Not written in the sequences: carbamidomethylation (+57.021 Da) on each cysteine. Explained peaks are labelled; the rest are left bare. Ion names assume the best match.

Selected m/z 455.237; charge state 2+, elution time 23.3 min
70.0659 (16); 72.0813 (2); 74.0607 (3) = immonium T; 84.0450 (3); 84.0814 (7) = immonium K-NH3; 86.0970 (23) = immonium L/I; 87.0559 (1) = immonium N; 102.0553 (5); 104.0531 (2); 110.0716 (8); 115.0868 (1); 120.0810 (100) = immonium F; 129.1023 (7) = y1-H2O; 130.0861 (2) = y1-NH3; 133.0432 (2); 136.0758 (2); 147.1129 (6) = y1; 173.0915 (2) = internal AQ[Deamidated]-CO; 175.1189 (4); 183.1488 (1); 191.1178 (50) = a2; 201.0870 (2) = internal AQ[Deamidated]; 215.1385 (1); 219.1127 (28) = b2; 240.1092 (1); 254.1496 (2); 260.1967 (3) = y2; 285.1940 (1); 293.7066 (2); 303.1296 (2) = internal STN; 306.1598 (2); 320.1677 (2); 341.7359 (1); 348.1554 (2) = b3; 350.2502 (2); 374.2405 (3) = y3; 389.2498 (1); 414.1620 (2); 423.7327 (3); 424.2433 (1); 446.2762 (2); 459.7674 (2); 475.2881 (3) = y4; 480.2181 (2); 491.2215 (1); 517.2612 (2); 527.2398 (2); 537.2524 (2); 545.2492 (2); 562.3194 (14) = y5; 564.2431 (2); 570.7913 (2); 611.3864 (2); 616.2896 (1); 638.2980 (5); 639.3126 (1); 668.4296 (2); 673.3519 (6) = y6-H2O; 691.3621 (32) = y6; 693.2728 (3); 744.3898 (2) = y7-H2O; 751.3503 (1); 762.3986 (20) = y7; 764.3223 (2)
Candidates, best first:
1. FAQ[Deamidated]STNLK [0.99]
Modifications: deamidation on Q3; Formula: C40H64N10O14; Explained intensity: 75%; Precursor neutral mass: 908.459 Da; Residues whose order the peaks leave open: none

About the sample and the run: The sample analysed here came from Homo sapiens. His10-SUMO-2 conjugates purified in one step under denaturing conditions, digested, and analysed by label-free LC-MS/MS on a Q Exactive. The digesting enzyme was trypsin. The method of fragmentation was HCD.